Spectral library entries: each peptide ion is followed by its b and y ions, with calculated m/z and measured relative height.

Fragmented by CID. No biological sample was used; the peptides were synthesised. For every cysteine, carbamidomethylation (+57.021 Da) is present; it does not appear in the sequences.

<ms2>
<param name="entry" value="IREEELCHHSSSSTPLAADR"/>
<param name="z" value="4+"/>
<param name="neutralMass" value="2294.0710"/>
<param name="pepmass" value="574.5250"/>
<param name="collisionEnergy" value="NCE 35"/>
<mass_to_charge>175.119 181.095 200.121 216.614 270.192 273.156 290.146 321.682 329.164 356.503 361.183 372.206 399.235 402.189 410.202 431.200 432.220 455.888 459.238 460.210 489.221 502.754 509.232 518.232 528.278 534.251 545.304 546.270 551.914 584.265 589.941 602.780 614.799 621.960 642.357 645.639 646.296 657.320 669.318 683.329 689.812 707.660 733.328 743.405 763.344 770.404 776.844 827.368 830.437 875.894 884.408 917.469 930.435 932.436 1003.473 1004.501 1067.494</mass_to_charge>
<intensity>2 1 1 1 1 1 2 98 1 1 18 4 1 1 1 1 49 1 1 1 3 1 1 3 1 3 14 76 64 6 1 1 1 37 46 44 44 1 4 1 3 2 3 1 1 1 3 100 1 1 1 1 1 5 1 1 1</intensity>
<ion>"y1" "y3(2+)" "b3(2+)" "y4(2+)" "b2" "y5(2+)" "y2" "y6(2+)" "b5(2+)" "b8(3+)" "y3" "y7(2+)" "b3" "b9(3+)" "y12(3+)" "b10(3+)" "y4" "y13(3+)" "y9(2+)" "b11(3+)" "b12(3+)" "y10(2+)" "y14(3+)" "b13(3+)" "b4" "b8(2+)" "y5" "y11(2+)" "b14(3+)" "b15(3+)" "y16(3+)" "b9(2+)" "y12(2+)" "b16(3+)" "y6" "b17(3+)" "b10(2+)" "b5" "b18(3+)" "y13(2+)" "b11(2+)" "b19(3+)" "b12(2+)" "y7" "y14(2+)" "b6" "b13(2+)" "b14(2+)" "y8" "b15(2+)" "y16(2+)" "y9" "b7" "b16(2+)" "b18(2+)" "y10" "b8"</ion>
</ms2>

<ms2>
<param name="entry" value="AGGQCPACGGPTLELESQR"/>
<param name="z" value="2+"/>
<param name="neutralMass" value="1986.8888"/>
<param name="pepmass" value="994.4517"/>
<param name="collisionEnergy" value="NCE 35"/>
<mass_to_charge>303.178 314.146 390.210 474.177 519.252 565.296 571.229 593.807 632.336 642.266 673.822 709.341 757.867 761.379 802.297 837.882 859.319 874.463 901.912 916.340 930.422 958.933 975.511 1013.393 1072.563 1114.440 1129.585 1186.606 1227.525 1346.637 1356.567 1417.674 1469.651 1514.727 1598.694 1674.757 1685.726 1813.784 1859.837 1916.859</mass_to_charge>
<intensity>2 2 16 13 14 1 2 1 32 9 1 2 21 57 16 53 9 15 5 12 29 7 5 1 35 7 27 64 26 39 18 6 11 100 14 7 3 6 1 1</intensity>
<ion>"y2" "b4" "y3" "b5" "y4" "y10(2+)" "b6" "y11(2+)" "y5" "b7" "y12(2+)" "y13(2+)" "y14(2+)" "y6" "b8" "y15(2+)" "b9" "y7" "y16(2+)" "b10" "y17(2+)" "y18(2+)" "y8" "b11" "y9" "b12" "y10" "y11" "b13" "y12" "b14" "y13" "b15" "y14" "b16" "y15" "b17" "b18" "y17" "y18"</ion>
</ms2>

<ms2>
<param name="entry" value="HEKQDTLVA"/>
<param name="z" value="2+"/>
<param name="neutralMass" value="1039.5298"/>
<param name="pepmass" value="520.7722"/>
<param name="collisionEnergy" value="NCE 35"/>
<mass_to_charge>189.123 262.135 267.109 302.207 319.648 370.172 387.721 395.204 403.255 426.714 452.243 476.248 523.262 638.289 646.341 739.337 774.436 852.421 903.478 951.489</mass_to_charge>
<intensity>5 1 5 1 2 3 1 3 4 23 1 100 1 10 1 4 6 15 4 1</intensity>
<ion>"y2" "b4(2+)" "b2" "y3" "b5(2+)" "b6(2+)" "y7(2+)" "b3" "y4" "b7(2+)" "y8(2+)" "b8(2+)" "b4" "b5" "y6" "b6" "y7" "b7" "y8" "b8"</ion>
</ms2>

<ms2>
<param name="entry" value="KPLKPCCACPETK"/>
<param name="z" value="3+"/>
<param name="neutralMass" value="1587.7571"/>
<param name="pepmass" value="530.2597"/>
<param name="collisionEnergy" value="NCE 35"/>
<mass_to_charge>147.113 170.123 189.105 226.155 234.171 237.632 248.160 282.697 317.647 339.239 353.165 362.712 377.203 433.181 442.728 467.334 474.256 478.246 513.196 558.262 561.722 564.387 606.788 625.770 634.286 671.309 682.312 705.324 721.833 724.417 730.838 865.354 884.448 955.485 1025.385 1115.516 1122.438 1212.569 1250.533 1363.617</mass_to_charge>
<intensity>1 1 1 1 1 1 15 1 1 4 1 1 1 1 1 1 4 1 2 3 5 1 1 9 2 33 10 2 13 1 100 1 1 1 1 1 11 1 1 1</intensity>
<ion>"y1" "b3(2+)" "y3(2+)" "b2" "b4(2+)" "y4(2+)" "y2" "b5(2+)" "y5(2+)" "b3" "y6(2+)" "b6(2+)" "y3" "y7(2+)" "b7(2+)" "b4" "y4" "b8(2+)" "y8(2+)" "b9(2+)" "y9(2+)" "b5" "b10(2+)" "y10(2+)" "y5" "b11(2+)" "y11(2+)" "y6" "b12(2+)" "b6" "y12(2+)" "y7" "b7" "b8" "y8" "b9" "y9" "b10" "y10" "y11"</ion>
</ms2>

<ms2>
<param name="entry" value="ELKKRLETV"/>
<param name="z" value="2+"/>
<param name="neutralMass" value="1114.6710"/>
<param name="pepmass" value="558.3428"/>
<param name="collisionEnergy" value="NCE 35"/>
<mass_to_charge>219.134 243.134 328.216 348.177 371.229 373.232 384.758 437.279 449.279 461.261 493.821 499.803 617.362 655.425 745.457 768.509 873.552 897.552 986.636 998.599</mass_to_charge>
<intensity>10 3 2 2 3 2 2 58 21 2 94 100 29 6 53 4 13 9 1 1</intensity>
<ion>"y2" "b2" "b5(2+)" "y3" "b3" "y6(2+)" "b6(2+)" "y7(2+)" "b7(2+)" "y4" "y8(2+)" "b8(2+)" "y5" "b5" "y6" "b6" "y7" "b7" "y8" "b8"</ion>
</ms2>

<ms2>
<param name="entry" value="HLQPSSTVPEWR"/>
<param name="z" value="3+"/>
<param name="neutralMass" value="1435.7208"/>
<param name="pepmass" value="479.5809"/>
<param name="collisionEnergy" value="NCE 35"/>
<mass_to_charge>175.119 181.103 238.634 251.150 282.150 294.150 325.666 343.685 361.198 376.190 379.209 394.208 425.725 437.725 474.251 481.241 490.241 529.767 538.772 563.294 587.294 631.812 650.326 650.338 686.362 751.373 787.410 850.442 874.442 1058.526</mass_to_charge>
<intensity>1 1 1 1 1 19 1 1 1 4 1 1 77 1 1 1 1 1 1 4 100 1 1 1 2 7 1 7 1 1</intensity>
<ion>"y1" "y2(2+)" "b4(2+)" "b2" "b5(2+)" "y4(2+)" "b6(2+)" "y5(2+)" "y2" "b7(2+)" "b3" "y6(2+)" "b8(2+)" "y7(2+)" "b9(2+)" "y8(2+)" "y3" "y9(2+)" "b10(2+)" "b5" "y4" "b11(2+)" "b6" "y11(2+)" "y5" "b7" "y6" "b8" "y7" "y9"</ion>
</ms2>

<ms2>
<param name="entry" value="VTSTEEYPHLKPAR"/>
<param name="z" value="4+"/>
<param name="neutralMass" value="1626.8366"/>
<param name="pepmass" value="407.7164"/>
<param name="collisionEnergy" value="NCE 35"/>
<mass_to_charge>172.108 175.119 195.467 201.123 236.156 241.154 246.156 273.505 288.155 292.698 343.209 361.227 389.203 409.753 429.219 471.304 485.249 491.285 510.263 518.246 522.735 555.806 584.388 620.328 643.325 647.288 670.852 714.367 721.447 727.370 764.891 810.352 818.500 907.404 981.563</mass_to_charge>
<intensity>2 3 1 29 2 3 3 6 1 1 6 13 7 2 1 100 1 32 47 5 1 43 11 63 1 13 13 1 1 1 1 1 1 1 1</intensity>
<ion>"y3(2+)" "y1" "y5(3+)" "b2" "y4(2+)" "y6(3+)" "y2" "y7(3+)" "b3" "y5(2+)" "y3" "y6(2+)" "b4" "y7(2+)" "b11(3+)" "y4" "b13(3+)" "y8(2+)" "y13(3+)" "b5" "b9(2+)" "y9(2+)" "y5" "y10(2+)" "b11(2+)" "b6" "y11(2+)" "y12(2+)" "y6" "b13(2+)" "y13(2+)" "b7" "y7" "b8" "y8"</ion>
</ms2>